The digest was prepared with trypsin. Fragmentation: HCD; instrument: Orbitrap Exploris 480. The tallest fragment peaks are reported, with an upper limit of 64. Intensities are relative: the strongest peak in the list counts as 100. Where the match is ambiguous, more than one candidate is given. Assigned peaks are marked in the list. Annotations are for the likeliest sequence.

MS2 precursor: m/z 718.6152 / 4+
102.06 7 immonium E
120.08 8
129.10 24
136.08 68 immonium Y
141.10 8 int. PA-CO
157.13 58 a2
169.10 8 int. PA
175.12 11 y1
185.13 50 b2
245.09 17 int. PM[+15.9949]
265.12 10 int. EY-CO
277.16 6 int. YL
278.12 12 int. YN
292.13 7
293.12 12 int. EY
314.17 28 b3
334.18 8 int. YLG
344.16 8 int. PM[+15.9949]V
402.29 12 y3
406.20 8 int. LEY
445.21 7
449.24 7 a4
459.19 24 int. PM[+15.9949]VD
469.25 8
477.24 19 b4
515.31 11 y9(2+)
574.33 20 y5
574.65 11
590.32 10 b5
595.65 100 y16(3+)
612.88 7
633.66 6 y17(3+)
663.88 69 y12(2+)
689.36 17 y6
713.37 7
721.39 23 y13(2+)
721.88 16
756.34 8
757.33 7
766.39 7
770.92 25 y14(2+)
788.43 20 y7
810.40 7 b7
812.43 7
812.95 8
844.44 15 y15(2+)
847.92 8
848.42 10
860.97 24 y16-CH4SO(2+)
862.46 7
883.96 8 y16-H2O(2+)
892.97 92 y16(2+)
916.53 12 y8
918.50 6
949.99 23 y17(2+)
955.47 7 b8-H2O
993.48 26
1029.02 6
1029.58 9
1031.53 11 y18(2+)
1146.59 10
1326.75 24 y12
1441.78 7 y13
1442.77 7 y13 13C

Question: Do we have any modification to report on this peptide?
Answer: Yes, oxidation on M11.

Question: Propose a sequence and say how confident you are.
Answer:
1. ALEYLGYYNPM[+15.9949]VDPAEIKVDGDKVR: near certain

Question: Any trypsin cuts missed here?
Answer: Missed cleavage count: 2; located after K18 and K23.

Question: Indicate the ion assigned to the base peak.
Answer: The identity of the m/z 595.65 peak is y16(3+): the last 16 residues (PMVDPAEIKVDGDKVR), charge 3+.